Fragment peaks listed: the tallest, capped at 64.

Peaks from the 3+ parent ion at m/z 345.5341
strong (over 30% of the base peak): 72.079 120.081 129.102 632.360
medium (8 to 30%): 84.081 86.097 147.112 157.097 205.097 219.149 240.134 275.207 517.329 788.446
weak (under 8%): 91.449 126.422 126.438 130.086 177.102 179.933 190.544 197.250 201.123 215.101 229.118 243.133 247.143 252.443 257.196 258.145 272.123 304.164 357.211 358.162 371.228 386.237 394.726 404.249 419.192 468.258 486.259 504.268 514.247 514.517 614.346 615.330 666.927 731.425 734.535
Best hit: VFGVDLEKK
Confidence: 99%
Monoisotopic mass: 1033.5808 Da; Precursor mass error: -0.3 ppm; Backbone bonds with an ion: 8 of 8; From protein: Uncharacterized protein (SMACR_08935, A0A8S8ZPW9)
Annotation:
| m/z | ion |
|---|---|
| 120.08 | F immonium |
| 72.08 | V immonium |
| 129.10 | y1-H2O |
| 632.36 | y5 |
| 788.45 | y7 |
| 219.15 | a2 |
| 275.21 | y2 |
| 517.33 | y4 |
| 205.10 | internal FG |
| 240.13 | internal EK-H2O |
| 157.10 | internal GV |
| 84.08 | K-NH3 immonium |
| 147.11 | y1 |
| 86.10 | L/I immonium |
| 177.10 | internal FG-CO |
| 404.25 | y3 |
| 272.12 | internal GVD |
| 731.43 | y6 |
| 386.24 | y3-H2O |
| 229.12 | internal DL |
| 130.09 | y1-NH3 |
| 358.16 | internal DLE |
| 257.20 | y2-H2O |
| 419.19 | internal FGVD |
| 394.73 | y7^2 |
| 468.26 | y8^2 |
| 201.12 | internal DL-CO |
| 614.35 | y5-H2O |
| 258.15 | internal EK |
| 304.16 | b3 |
| 247.14 | b2 |
| 371.23 | internal LEK |
| 243.13 | internal LE |
| 215.10 | internal VD |
| 615.33 | y5-NH3 |
| 357.21 | y6-H2O^2 |

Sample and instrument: organism=Sordaria macrospora. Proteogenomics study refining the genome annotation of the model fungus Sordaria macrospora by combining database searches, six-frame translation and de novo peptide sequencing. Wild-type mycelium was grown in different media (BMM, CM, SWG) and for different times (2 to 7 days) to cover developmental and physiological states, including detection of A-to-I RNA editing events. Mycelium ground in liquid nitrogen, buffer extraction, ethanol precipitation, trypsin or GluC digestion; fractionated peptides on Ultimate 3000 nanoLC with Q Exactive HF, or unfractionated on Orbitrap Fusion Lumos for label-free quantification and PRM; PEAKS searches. Sample details: strain: R19027 (wild type); genotype: wild type; genome: PRJNA391581; material: mycelium; time: 7 days; medium: BMM liquid medium; method: trypsin digestion, pH 8. Protein cleavage by trypsin.